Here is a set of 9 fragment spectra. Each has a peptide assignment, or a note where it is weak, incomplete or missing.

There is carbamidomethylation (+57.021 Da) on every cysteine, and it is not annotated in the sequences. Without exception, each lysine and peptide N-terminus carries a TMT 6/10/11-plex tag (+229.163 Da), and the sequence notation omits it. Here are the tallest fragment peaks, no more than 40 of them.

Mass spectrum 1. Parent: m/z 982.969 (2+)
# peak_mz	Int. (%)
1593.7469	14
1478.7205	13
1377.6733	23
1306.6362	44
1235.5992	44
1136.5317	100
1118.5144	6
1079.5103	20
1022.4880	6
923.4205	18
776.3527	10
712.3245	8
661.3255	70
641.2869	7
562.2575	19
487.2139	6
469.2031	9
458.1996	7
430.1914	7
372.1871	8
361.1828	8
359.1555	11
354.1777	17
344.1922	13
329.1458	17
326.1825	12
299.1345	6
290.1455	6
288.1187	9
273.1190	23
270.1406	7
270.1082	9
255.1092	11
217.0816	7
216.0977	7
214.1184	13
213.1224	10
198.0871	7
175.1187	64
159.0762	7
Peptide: unidentified
Neutral mass: 1963.923 Da

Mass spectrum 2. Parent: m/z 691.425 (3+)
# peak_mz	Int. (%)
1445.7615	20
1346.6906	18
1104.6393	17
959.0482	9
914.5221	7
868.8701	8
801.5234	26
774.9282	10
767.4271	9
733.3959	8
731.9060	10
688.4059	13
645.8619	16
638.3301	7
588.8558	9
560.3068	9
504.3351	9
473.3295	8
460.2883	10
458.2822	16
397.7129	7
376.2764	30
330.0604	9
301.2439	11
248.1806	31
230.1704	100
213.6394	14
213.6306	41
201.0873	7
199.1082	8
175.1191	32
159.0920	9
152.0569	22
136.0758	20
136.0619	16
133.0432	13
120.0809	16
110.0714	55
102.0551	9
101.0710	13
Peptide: none found
Neutral mass: 2071.253 Da

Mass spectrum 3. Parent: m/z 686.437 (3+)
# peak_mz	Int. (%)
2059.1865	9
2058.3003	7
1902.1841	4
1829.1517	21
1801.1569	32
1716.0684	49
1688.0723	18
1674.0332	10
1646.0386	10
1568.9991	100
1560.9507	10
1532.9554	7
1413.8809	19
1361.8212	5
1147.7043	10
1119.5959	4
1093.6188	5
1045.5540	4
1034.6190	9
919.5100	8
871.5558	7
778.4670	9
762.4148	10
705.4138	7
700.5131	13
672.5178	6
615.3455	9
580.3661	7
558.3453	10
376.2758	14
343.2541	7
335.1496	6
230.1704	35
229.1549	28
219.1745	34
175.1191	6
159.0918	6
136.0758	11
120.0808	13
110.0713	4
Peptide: not identified
Neutral mass: 2056.289 Da

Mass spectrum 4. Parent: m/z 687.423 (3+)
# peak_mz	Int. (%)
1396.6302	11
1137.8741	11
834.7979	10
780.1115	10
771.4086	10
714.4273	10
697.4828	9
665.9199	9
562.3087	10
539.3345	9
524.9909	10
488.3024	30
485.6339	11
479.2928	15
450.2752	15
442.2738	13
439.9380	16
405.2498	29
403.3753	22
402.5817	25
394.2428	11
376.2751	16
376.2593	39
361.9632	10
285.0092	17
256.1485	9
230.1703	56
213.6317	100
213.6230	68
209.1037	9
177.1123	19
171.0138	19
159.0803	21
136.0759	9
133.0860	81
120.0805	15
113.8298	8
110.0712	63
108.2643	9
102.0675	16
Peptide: unassigned
Neutral mass: 2059.247 Da

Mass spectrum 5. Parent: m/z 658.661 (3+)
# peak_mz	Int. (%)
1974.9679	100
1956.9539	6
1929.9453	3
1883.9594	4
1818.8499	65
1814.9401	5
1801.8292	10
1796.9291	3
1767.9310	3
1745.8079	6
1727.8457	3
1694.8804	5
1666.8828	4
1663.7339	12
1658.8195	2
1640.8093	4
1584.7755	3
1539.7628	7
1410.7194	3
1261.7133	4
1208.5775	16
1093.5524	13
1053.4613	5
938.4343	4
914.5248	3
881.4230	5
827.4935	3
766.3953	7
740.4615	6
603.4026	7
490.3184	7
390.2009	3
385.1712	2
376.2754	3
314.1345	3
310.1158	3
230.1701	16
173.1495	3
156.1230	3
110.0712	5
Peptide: no peptide assigned
Neutral mass: 1972.961 Da

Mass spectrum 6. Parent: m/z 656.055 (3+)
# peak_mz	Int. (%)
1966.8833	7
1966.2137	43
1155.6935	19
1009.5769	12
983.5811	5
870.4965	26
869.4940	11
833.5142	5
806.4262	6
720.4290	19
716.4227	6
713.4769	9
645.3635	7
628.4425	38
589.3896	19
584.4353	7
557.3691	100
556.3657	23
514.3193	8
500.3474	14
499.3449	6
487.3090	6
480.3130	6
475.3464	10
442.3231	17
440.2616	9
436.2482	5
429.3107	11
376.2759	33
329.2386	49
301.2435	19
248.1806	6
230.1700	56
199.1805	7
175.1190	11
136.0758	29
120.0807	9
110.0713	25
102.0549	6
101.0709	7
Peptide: unassigned
Neutral mass: 1965.143 Da

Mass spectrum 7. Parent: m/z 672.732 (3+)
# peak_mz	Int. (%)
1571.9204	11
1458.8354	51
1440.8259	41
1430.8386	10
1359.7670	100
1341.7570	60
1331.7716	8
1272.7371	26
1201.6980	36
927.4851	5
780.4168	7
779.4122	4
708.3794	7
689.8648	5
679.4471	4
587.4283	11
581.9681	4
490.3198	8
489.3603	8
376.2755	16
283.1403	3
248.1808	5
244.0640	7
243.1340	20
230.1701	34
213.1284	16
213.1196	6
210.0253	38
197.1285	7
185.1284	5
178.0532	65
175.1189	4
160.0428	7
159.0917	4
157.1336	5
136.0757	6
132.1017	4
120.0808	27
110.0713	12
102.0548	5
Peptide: unassigned
Neutral mass: 2015.174 Da

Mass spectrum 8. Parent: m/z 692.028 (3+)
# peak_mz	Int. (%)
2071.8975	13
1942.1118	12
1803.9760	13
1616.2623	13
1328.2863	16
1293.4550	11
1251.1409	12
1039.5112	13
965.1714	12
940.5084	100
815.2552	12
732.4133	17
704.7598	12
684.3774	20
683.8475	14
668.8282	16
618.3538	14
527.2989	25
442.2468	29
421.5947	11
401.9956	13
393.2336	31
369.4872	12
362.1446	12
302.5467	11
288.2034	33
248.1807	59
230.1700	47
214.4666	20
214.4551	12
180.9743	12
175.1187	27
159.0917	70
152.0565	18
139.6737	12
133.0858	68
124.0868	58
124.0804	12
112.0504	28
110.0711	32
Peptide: unknown
Neutral mass: 2073.062 Da

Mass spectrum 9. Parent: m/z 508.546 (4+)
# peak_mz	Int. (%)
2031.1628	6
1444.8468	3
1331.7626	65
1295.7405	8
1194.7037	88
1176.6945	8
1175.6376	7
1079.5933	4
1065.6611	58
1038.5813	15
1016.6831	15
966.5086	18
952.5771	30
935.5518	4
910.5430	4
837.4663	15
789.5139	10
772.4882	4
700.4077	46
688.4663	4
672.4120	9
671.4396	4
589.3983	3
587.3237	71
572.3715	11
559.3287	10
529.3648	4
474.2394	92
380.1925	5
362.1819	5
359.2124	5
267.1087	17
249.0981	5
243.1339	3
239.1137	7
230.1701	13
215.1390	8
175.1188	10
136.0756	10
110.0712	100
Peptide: no confident match
Neutral mass: 2030.155 Da

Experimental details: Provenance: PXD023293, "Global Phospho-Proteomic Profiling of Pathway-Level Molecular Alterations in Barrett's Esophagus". The biological source of the sample is Homo sapiens. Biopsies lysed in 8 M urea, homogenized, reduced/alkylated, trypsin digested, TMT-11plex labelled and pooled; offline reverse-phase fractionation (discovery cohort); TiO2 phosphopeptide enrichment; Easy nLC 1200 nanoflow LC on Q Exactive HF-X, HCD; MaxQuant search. Digested with trypsin. The instrument in this experiment was Q Exactive HF-X. Processing: isotope clusters collapsed and converted to charge 1; other peaks left as measured.